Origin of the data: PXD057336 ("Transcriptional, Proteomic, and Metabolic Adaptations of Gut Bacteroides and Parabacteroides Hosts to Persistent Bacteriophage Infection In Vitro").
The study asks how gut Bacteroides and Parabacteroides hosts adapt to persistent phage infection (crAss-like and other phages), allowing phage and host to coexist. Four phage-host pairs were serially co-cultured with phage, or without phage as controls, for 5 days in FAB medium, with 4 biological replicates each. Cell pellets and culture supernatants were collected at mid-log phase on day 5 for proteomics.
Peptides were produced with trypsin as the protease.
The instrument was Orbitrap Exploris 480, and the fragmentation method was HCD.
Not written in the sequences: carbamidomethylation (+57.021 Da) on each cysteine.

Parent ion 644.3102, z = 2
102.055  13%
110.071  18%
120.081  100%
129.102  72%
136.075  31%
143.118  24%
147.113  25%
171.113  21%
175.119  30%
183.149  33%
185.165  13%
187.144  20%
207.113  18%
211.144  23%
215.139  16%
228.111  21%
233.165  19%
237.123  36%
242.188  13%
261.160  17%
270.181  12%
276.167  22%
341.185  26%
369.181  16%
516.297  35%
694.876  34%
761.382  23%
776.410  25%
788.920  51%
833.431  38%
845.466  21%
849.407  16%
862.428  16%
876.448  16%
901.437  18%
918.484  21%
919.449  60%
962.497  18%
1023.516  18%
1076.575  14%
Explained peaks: 175.12: y1, 516.30: y4, 761.38: y6, 862.43: y7, 919.45: y8, 369.18: b4, 901.44: y8-18, 341.19: a4
ID: (pyro)-QSAVGTNMPLMR
Assignment confidence: 90%
Molecular formula: C53H90N16O17S2 | Theoretical neutral mass: 1286.6111 Da | Precursor mass error: -4.1 ppm | Intensity explained: 21% | Bond coverage: 5 of 11 | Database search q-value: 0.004 | Protein: RagB/SusD family nutrient uptake outer membrane protein (DWX27_02180, A0A3E4KPR3) | Position in protein: 386-397 | Precursor neutral mass: 1286.606 Da | Order not fixed by the main ion series: Q1-V4, N7-M8, P9-M11